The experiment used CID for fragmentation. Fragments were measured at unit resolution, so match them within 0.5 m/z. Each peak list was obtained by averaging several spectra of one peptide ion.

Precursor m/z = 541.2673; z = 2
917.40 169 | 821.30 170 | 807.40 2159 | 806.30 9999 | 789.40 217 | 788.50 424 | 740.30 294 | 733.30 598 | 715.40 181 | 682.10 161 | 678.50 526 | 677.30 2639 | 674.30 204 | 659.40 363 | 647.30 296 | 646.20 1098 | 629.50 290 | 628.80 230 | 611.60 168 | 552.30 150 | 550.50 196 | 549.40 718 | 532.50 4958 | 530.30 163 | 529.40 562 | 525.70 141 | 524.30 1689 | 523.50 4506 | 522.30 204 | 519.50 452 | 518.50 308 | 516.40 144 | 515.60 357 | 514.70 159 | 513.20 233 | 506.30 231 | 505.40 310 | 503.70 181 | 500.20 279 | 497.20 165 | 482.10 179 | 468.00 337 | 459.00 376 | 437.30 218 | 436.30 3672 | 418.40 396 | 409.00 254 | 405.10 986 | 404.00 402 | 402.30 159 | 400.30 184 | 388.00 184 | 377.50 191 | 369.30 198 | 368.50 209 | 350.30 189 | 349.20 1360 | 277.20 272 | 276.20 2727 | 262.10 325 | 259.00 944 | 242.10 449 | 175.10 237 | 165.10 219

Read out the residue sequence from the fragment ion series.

Precursor m/z 541.2673 at 2+ works out to 1080.520 Da neutral mass.

Stepping through the y ions from the C-terminus, beginning from water plus a proton (19.018):
y1 175.10: +156.08 = R
y2 262.10: +87.00 = S
y3 349.20: +87.10 = S
y4 436.30: +87.10 = S
y5 549.40: +113.10 = L/I
y6 677.30: +127.90 = K/Q
y7 806.30: +129.00 = E
The whole peptide (MH+) lies 275.23 above the last y ion, matching tentatively F + K/Q, or K/Q + M(+15.99), order unknown

b fragments, read from the N-terminus, starting with one proton (1.007):
b2 276.20: +275.19 = tentatively F + K/Q, or K/Q + M(+15.99), order unknown
b3 405.10: +128.90 = E
b5 646.20: +241.10 = tentatively K/Q + L/I, order unknown
b6 733.30: +87.10 = S
Taking water and the last b ion from MH+ leaves 330.22 = residues not identified by this step

Putting the steps together: (275.19 Da)E(K/Q)LSSSR. This is not a full sequence. Mass does not tell L from I, so L stands for either.

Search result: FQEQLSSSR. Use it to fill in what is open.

275.19: FQ, 275.127 by calculation
The peptide's calculated mass is 1080.520 Da.

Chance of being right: 0.99
Matched peaks: 806.30 (y7); 532.50 (precursor-H2O^2); 436.30 (y4); 276.20 (b2); 677.30 (y6); 807.40 (y7 M+1); 349.20 (y3); 646.20 (b5); 405.10 (b3); 259.00 (b2-NH3); 549.40 (y5); 733.30 (b6); 659.40 (y6-H2O); 262.10 (y2); 647.30 (b5 M+1); 175.10 (y1); 437.30 (y4 M+1); 550.50 (y5 M+1); 350.30 (y3 M+1)